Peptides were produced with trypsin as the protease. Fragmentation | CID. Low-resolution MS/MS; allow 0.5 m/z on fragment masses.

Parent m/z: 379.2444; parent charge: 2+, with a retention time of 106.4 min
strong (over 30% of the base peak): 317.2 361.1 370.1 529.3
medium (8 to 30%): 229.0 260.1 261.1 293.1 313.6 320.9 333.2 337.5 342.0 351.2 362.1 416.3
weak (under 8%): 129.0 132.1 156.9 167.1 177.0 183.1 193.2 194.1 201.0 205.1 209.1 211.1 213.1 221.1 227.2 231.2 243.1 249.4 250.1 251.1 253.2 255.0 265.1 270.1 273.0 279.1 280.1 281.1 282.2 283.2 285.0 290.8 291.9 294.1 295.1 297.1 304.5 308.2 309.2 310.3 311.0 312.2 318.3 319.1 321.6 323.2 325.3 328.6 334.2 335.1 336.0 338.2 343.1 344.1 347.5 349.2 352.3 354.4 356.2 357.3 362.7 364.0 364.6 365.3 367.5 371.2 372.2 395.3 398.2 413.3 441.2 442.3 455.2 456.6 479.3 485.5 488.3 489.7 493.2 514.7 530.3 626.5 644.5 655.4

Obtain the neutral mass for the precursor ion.
756.474 Da, where the mass equals 2 times (m/z − 1.00728).

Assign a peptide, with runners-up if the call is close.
{"LDLVGKI": 0.99}

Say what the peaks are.
y1	132.1
a2	201.0
b2	229.0
y2	260.1
b6(2+) or y6-H2O(2+)	313.6
y3	317.2
b3	342.0
prec-H2O(2+)	370.1
y4	416.3
b4	441.2
y5	529.3
y5 isotope	530.3

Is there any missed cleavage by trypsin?
n = 1; after K6.

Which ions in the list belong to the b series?
b2, b3 and b4.

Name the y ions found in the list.
y1, y2, y3, y4 and y5.

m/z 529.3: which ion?
m/z 529.3, ion y5, the last 5 residues (LVGKI), charge 1+.